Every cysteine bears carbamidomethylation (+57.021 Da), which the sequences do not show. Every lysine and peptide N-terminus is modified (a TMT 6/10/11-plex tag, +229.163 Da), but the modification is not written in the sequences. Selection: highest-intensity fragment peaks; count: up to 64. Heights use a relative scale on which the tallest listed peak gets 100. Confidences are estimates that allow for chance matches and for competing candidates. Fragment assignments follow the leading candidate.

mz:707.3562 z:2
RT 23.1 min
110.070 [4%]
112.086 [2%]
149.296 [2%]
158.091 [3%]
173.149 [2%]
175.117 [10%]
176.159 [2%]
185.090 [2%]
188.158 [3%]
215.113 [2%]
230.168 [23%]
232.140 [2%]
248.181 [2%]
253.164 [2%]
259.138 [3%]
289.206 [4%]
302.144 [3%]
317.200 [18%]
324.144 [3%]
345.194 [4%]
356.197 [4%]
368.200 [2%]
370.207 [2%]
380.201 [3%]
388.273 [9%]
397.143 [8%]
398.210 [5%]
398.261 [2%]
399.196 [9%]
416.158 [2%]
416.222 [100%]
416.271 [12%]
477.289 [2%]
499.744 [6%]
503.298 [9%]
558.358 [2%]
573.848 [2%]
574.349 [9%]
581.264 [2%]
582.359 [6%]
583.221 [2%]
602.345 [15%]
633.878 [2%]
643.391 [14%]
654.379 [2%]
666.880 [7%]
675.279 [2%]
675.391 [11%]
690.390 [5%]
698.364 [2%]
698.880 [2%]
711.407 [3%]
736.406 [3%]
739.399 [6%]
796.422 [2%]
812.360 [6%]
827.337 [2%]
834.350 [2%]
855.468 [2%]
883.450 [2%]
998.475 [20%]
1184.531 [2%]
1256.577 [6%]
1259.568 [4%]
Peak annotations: 110.070 H immonium | 112.086 R-NH3 immonium | 158.091 y1-NH3 | 175.117 y1 | 185.090 PS internal | 215.113 y2-NH3 | 230.168 intact tag | 232.140 y2 | 289.206 a1 | 302.144 y3-NH3 | 317.200 b1 | 324.144 WH internal | 388.273 a2 | 397.143 HGSD internal | 398.210 y4-H2O | 398.261 b2-H2O | 399.196 y4-NH3 | 416.222 y4 | 416.271 b2 | 499.744 b7^2 | 574.349 a3 | 602.345 b3 | 711.407 a4 | 739.399 b4 | 796.422 b5 | 812.360 y8 | 883.450 b6 | 998.475 b7
Plausible peptides:
1. SVWHGSDPSGR: confident
Mods: only the fixed ones; Monoisotopic mass: 1412.7000 Da; Explained intensity: 70%; Bonds covered: 9 of 10; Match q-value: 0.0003; From protein: Collagen alpha-1(XVIII) chain (Col18a1, P39061); Species: Mus musculus; Measured neutral mass: 1412.698 Da; Residues the ladder does not order: P8-S9

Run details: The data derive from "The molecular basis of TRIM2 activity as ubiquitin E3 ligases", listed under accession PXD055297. The study's record names Homo sapiens and Mus musculus. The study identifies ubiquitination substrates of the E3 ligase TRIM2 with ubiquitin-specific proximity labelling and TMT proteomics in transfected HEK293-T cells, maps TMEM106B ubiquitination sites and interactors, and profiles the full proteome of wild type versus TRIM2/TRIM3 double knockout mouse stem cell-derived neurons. Recorded for this sample: method: TMT isobaric labelling, high pH reversed-phase fractionation, nanoLC-MS/MS DDA; fraction: fraction 10. Digested with trypsin. Fragmentation | HCD.